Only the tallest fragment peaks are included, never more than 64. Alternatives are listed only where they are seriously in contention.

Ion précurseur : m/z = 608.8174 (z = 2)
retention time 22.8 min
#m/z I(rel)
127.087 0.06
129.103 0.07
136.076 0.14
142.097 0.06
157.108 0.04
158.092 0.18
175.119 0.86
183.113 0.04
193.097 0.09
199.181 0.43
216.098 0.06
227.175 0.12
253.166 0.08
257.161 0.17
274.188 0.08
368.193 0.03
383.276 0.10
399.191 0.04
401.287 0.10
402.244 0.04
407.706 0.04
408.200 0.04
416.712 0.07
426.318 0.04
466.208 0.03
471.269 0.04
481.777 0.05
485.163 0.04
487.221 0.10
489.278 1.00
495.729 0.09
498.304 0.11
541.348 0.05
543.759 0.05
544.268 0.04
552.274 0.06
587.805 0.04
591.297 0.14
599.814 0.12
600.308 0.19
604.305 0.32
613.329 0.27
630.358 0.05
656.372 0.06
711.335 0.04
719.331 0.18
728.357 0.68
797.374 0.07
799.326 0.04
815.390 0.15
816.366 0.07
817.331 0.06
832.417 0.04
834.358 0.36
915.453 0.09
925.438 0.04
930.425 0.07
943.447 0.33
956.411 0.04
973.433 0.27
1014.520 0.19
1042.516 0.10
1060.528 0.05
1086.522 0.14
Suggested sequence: LLRDDDSQVR
Match confidence: firm
Elemental formula: C49H85N17O19; Matched intensity: 82%; Cleavages seen: 9 of 9; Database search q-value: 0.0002; Protein match: Phosphatase 2A regulatory subunit A beta isoform (PTSG_00513, F2TWP1); Observed mass: 1215.620 Da
Annotated peaks:
- 489.278: y4
- 175.119: y1
- 728.357: b6
- 199.181: a2
- 834.358: y7
- 943.447: b8
- 604.305: y5
- 973.433: y8-NH3
- 613.329: b5
- 1014.520: a9
- 600.308: precursor-NH3++
- 719.331: y6
- 158.092: y1-NH3
- 257.161: y2-NH3
- 815.390: b7
- 1086.522: y9-NH3
- 599.814: precursor-H2O++
- 227.175: b2
- 498.304: b4
- 383.276: b3
- 1042.516: b9
- 487.221: y8-NH3++
- 495.729: y8++
- 915.453: a8
- 274.188: y2
- 797.374: b7-H2O
- 817.331: y7-NH3
- 552.274: y9++
- 216.098: int(SQ)
- 543.759: y9-NH3++
- 157.108: y1-H2O
- 925.438: b8-H2O
- 402.244: y3
- 711.335: b6-NH3
- 408.200: b7++
- 399.191: b7-H2O++
- 471.269: y4-H2O

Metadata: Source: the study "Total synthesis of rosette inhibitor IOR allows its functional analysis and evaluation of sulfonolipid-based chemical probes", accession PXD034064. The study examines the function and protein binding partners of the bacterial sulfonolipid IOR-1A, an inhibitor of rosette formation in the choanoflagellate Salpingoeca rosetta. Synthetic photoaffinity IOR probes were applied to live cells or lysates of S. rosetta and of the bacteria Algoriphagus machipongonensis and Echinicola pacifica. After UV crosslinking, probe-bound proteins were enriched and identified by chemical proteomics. Photoaffinity probe (7.5 µM) labelling with UV crosslinking, then click chemistry to biotin-TAMRA. Streptavidin enrichment with on-bead trypsin/Lys-C digestion, or in-gel digestion. Nano-LC on a 50 cm C18 column, DDA on Q Exactive Plus/HF. The sample was digested using trypsin.